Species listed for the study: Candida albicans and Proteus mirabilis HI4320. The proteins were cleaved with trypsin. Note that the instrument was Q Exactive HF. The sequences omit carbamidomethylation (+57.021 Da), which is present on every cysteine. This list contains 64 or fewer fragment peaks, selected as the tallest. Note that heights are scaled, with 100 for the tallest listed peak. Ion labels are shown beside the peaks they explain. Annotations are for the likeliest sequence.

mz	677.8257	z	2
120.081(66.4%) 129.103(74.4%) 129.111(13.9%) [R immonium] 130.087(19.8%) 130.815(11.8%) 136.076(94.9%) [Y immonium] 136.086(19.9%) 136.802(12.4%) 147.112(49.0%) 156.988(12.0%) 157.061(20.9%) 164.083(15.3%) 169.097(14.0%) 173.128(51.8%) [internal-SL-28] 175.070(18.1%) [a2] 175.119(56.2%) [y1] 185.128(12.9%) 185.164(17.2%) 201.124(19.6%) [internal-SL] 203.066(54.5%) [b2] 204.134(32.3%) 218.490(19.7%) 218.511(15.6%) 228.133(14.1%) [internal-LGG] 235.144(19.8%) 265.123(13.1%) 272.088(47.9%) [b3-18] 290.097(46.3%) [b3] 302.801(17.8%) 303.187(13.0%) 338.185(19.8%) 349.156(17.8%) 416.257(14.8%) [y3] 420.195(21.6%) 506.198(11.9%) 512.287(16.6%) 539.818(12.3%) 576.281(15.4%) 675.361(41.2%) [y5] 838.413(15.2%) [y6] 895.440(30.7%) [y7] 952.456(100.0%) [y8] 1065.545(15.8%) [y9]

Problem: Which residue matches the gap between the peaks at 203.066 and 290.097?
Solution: The gap amounts to 87.031; the matching residue is serine (S) at residue mass 87.032.

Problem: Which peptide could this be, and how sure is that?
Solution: SDSLGGYMQQIR (very high)

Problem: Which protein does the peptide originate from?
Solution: Primosomal replication protein N (priC, B4EU75, Proteus mirabilis), residues 43 to 54.

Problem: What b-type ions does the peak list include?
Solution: b2 and b3.